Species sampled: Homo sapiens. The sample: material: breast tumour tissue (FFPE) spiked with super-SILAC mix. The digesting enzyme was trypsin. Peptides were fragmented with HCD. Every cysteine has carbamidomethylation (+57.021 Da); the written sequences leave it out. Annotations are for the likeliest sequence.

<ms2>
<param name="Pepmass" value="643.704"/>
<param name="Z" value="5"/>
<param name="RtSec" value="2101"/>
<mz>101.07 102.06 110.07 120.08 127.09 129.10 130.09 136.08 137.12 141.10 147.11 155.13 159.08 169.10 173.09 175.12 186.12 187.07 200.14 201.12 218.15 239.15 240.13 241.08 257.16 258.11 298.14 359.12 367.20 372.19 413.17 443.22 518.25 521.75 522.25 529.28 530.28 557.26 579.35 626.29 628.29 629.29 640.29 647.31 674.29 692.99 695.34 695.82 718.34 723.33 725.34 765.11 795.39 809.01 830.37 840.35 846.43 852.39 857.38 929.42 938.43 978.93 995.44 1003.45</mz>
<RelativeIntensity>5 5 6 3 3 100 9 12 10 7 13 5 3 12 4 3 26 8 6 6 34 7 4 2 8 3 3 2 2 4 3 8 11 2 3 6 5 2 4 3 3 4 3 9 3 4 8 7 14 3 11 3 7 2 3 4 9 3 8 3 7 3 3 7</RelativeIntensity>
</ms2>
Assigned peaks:
Imm-Q: 101.07
Imm-E: 102.06
b3-H2O++: 120.08
y1-H2O+: 129.10
y1-NH3+: 130.09
y1+: 147.11
int(AD-CO): 159.08
b2-NH3+: 169.10
b2+: 186.12
int(AD): 187.07
y2-H2O+: 200.14
y2-NH3+: 201.12
y2+: 218.15
b3-H2O+: 239.15
b3-NH3+: 240.13
b3+: 257.16
int(ADA): 258.11
int(PAE): 298.14
b4+: 372.19
b5+: 443.22
y6+: 518.25
b11++: 521.75
b11++ iso1: 522.25
y7-H2O+: 629.29
prec-NH3^5: 640.29
y7+: 647.31
y14++: 695.82
y8+: 718.34
y16++: 795.39
y9+: 846.43
y19++: 938.43
Likeliest peptide: GKADAGKEGNNPAENGDAKTDQ(deam)AQKAEGAGDAK
Probability: 35%
Other contenders: GKADAGKEGNNPAENGDAKTDQAQ(deam)KAEGAGDAK (30%); GKADAGKEGNNPAEN(deam)GDAKTDQAQKAEGAGDAK (20%)
These differ only in where the modification sits.
Organism: Homo sapiens | Precursor neutral mass: 3213.484 Da